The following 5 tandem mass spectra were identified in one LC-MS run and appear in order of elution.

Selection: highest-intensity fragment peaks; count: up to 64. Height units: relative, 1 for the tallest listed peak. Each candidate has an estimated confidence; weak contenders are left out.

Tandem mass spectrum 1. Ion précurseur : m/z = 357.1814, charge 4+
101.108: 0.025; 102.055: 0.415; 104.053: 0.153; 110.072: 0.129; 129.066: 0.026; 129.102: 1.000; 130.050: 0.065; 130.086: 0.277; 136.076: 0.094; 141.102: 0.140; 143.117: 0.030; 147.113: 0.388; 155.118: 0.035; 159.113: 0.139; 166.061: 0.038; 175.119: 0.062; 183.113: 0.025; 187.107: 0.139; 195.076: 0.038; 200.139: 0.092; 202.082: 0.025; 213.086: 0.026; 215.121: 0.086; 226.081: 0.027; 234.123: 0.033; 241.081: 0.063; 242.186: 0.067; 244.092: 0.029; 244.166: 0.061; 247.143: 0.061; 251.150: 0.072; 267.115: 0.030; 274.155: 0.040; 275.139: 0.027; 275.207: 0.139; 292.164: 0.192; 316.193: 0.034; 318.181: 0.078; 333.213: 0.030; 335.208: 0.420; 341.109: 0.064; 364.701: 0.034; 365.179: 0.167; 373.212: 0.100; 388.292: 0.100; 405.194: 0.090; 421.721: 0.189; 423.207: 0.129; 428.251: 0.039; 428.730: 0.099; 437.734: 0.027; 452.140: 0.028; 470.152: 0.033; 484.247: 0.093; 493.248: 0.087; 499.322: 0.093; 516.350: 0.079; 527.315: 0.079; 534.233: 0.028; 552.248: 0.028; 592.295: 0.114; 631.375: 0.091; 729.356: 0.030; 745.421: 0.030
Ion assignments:
147.113,y1
275.207,y2
388.292,y3
516.350,y4
631.375,y5
316.193,y5++
745.421,y6
373.212,y6++
437.734,y7++
292.164,b2
423.207,b3
552.248,b4
129.102,y1-H2O
130.086,y1-NH3
499.322,y4-NH3
364.701,y6-NH3++
428.730,y7-H2O++
493.248,y8-H2O++
274.155,b2-H2O
275.139,b2-NH3
405.194,b3-H2O
534.233,b4-H2O
101.108,a1
102.055,E immonium
104.053,M immonium
136.076,Y immonium
ID: KYMEENDQLKK [confident]

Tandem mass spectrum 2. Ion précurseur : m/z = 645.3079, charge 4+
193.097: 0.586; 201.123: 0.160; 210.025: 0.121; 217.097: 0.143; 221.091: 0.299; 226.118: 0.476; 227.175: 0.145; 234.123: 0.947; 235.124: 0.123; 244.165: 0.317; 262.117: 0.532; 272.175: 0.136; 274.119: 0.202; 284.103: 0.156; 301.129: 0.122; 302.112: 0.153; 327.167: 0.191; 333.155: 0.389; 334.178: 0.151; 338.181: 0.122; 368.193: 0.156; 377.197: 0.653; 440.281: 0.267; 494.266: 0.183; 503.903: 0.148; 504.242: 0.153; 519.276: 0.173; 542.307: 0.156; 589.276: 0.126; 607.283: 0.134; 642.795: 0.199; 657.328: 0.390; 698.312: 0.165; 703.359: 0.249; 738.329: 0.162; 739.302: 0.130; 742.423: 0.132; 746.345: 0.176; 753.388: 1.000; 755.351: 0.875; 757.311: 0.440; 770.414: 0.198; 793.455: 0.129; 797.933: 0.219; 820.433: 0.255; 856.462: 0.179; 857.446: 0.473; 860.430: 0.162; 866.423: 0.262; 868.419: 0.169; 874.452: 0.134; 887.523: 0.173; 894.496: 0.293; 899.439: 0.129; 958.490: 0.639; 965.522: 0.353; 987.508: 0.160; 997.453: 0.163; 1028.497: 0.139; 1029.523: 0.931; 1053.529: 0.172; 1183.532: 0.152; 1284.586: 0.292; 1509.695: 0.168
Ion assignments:
519.276,y4
753.388,y6
377.197,y6++
868.419,y7
997.453,y8
333.155,y8+++
1183.532,y9
1284.586,y10
642.795,y10++
1509.695,y12
755.351,y12++
503.903,y12+++
221.091,b2
334.178,b3
368.193,y6-H2O++
698.312,y11-NH3++
746.345,y12-H2O++
193.097,a2
327.167,internal-PQT
607.283,internal-PHEKD
757.311,internal-PQTWED
504.242,y12+++ M+1
ID: GYIWNYGTLPQTWEDPHEKDK with an M+1 precursor [probable]

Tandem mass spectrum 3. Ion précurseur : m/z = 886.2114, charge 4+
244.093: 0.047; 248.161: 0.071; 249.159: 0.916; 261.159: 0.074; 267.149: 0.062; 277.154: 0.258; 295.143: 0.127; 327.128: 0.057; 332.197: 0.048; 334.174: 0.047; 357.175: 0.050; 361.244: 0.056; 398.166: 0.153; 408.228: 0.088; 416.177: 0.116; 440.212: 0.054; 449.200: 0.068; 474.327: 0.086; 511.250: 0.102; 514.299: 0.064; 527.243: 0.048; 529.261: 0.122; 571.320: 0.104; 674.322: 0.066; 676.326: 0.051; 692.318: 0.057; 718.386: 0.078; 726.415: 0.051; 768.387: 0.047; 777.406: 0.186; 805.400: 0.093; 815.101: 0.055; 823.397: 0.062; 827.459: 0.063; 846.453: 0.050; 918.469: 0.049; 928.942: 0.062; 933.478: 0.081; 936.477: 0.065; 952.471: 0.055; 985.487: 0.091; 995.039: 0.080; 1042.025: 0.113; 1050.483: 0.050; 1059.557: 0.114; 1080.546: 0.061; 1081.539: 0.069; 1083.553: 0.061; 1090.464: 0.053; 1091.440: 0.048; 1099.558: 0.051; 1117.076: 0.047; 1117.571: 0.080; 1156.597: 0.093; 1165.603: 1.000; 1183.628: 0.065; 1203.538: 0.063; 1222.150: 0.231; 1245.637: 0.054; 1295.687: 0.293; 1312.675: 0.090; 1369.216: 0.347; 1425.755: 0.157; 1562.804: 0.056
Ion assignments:
248.161,y2
361.244,y3
474.327,y4
726.415,y6
827.459,y7
1183.628,y10
1312.675,y11
1425.755,y12
1562.804,y13
995.039,y17++
1059.557,y18++
1117.076,y19++
1165.603,y20++
777.406,y20+++
1222.150,y21++
815.101,y21+++
1295.687,y22++
1369.216,y23++
277.154,b2
334.174,b3
449.200,b4
692.318,b7
805.400,b8
952.471,b9
1099.558,b10
1156.597,y20-H2O++
674.322,b7-H2O
1081.539,b10-H2O
249.159,a2
244.093,internal-EN
261.159,internal-IF
267.149,internal-FF-CO
295.143,internal-FF
332.197,internal-AIF
357.175,internal-LEN
408.228,internal-IFF
527.243,internal-PDEGK
1117.571,y19++ M+1
ID: YLGN[Deamidated]ATAIFFLPDEGKLQHLENELTHDIITK [confident]

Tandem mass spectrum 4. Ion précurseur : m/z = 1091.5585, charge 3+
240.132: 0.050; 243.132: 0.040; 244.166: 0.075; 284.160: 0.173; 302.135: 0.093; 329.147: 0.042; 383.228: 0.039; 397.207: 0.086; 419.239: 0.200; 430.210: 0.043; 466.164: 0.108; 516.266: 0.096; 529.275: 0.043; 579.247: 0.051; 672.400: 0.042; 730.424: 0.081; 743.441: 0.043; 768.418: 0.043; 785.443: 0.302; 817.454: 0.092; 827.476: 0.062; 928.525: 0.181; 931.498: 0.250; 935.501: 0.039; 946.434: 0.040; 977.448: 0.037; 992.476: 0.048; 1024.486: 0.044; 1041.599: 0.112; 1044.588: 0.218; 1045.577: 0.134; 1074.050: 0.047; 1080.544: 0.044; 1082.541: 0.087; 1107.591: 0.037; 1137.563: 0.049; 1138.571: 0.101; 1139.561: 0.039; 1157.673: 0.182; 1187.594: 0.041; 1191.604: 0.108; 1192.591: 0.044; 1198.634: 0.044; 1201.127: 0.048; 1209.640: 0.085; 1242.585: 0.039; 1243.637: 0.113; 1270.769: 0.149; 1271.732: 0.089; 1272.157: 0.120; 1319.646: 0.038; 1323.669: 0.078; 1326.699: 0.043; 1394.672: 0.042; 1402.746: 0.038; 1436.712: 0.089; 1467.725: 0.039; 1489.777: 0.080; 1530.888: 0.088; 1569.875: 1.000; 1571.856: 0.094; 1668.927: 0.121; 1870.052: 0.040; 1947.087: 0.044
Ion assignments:
244.166,y2
672.400,y7
743.441,y8
928.525,y10
1041.599,y11
1569.875,y16
785.443,y16++
1668.927,y17
1107.591,y22++
1436.712,y27++
516.266,b5
284.160,b3-H2O
383.228,b4-H2O
302.135,internal-SVD
430.210,internal-PAFN
529.275,internal-PAFNV
ID: LTSVDLEDWMDVSLVPAFNVLGQAGSGVKPK [probable]

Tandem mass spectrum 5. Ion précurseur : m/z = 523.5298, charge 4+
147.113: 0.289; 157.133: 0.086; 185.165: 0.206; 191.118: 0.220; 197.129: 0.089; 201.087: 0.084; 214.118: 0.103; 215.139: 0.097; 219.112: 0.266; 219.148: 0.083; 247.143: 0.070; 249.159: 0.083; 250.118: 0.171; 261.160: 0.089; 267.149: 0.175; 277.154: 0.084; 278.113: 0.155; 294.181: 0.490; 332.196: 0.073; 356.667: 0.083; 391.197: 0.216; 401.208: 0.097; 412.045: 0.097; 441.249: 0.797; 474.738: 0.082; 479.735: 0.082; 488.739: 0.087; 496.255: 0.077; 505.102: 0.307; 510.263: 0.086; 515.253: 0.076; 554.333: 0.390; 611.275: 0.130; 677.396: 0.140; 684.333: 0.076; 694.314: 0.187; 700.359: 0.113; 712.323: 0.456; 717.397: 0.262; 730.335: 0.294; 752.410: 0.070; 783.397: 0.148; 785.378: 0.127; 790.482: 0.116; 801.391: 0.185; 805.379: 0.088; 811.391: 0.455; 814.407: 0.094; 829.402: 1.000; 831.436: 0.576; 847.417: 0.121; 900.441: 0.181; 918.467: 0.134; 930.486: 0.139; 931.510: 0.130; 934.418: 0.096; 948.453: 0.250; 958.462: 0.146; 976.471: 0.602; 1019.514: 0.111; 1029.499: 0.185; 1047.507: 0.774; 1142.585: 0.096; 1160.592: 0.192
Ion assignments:
147.113,y1
294.181,y2
441.249,y3
554.333,y4
717.397,y5
831.436,y6
730.335,b6
829.402,b7
976.471,b8
488.739,b8++
1047.507,b9
1160.592,b10
277.154,y2-NH3
814.407,y6-NH3
496.255,b4-H2O
611.275,b5-H2O
712.323,b6-H2O
356.667,b6-H2O++
811.391,b7-H2O
958.462,b8-H2O
479.735,b8-H2O++
1029.499,b9-H2O
515.253,b9-H2O++
1142.585,b10-H2O
215.139,a2
1019.514,a9
191.118,internal-FA-CO
214.118,internal-VN
219.112,internal-FA
219.148,internal-VF-CO
247.143,internal-VF
250.118,internal-NY-CO
261.160,internal-IF
278.113,internal-NY
332.196,internal-FAL
391.197,internal-NYI
ID: ELDRDTVFALVNYIFFK with an M+1 precursor [probable]

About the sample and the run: Sample source (organism): Homo sapiens. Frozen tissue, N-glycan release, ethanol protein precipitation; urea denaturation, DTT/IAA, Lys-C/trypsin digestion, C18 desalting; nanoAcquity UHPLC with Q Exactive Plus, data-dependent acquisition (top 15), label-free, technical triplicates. Recorded for this sample: material: lung tissue; clinical group: lung adenocarcinoma tumor; method: nanoLC-MS/MS, Q Exactive Plus, data-dependent, label-free. The protease here was trypsin. Frag. method: HCD.